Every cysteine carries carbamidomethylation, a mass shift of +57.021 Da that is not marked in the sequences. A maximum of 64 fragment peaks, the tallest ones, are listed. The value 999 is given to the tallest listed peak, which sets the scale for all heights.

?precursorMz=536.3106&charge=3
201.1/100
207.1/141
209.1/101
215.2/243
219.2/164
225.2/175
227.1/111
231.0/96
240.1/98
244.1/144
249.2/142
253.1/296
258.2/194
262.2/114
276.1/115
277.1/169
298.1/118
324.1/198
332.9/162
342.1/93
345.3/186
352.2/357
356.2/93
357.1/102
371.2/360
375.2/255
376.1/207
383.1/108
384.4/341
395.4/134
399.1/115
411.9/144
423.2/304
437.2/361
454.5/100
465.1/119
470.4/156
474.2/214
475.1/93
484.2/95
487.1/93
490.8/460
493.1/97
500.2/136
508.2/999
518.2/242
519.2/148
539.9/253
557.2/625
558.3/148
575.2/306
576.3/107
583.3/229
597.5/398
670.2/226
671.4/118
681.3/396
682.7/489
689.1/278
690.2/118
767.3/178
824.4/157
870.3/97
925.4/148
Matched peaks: 209.1 b2-H2O | 227.1 b2 | 356.2 b3 | 371.2 y3 | 384.4 y7²⁺ | 411.9 b8-H2O²⁺ | 484.2 b4 | 500.2 y4 | 557.2 y5 | 558.3 y5+i | 583.3 b5 | 670.2 y6 | 824.4 y8 | 925.4 y9
Sequences that fit:
- IIEQVVTGPLGEPVR: very strong, 99%
Modified residues: none | Formula: C72H123N19O22 | Theoretical neutral mass: 1605.9090 Da | Intensity explained: 22% | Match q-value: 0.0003

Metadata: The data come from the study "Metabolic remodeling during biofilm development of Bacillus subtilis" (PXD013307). The origin of the sample is Bacillus subtilis subsp. subtilis NCIB 3610 = ATCC 6051 = DSM 10. The sample: strain: NCIB 3610; material: pellicle biofilm cells; time: 28 h. For digestion, trypsin was used. Fragmentation method: HCD. Low-resolution MS/MS; allow 0.5 m/z on fragment masses.